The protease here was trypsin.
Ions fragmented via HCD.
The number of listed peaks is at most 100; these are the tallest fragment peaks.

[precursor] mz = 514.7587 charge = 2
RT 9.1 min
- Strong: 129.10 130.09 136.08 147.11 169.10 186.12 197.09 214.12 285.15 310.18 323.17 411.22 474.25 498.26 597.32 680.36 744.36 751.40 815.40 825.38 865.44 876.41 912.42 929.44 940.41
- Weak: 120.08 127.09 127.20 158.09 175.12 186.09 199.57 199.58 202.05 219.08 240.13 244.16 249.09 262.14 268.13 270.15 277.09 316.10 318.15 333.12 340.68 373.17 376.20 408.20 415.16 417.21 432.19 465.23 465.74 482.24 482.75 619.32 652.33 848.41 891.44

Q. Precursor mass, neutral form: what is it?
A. 1027.503 Da, i.e. (m/z − 1.00728) × 2.

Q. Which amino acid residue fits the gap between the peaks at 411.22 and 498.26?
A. The gap is 87.04, which matches serine (S), residue mass 87.03.

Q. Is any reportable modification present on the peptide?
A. Yes, list oxidation on M4.

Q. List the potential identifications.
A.
  VNAM(ox)VSTYK: 99%

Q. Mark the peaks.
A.
147.11  y1
310.18  y2
411.22  y3
498.26  y4
597.32  y5
744.36  y6
815.40  y7
408.20  y7++
929.44  y8
465.23  y8++
214.12  b2
285.15  b3
432.19  b4
129.10  y1-H2O
130.09  y1-NH3
680.36  y6-CH4SO
751.40  y7-CH4SO
376.20  y7-CH4SO++
865.44  y8-CH4SO
912.42  y8-NH3
197.09  b2-NH3
268.13  b3-NH3
415.16  b4-NH3
186.12  a2
158.09  int NA-CO
186.09  int NA
219.08  int AM(ox)
318.15  int AM(ox)V
333.12  int NAM(ox)
136.08  Y immonium

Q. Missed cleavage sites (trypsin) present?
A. It has none.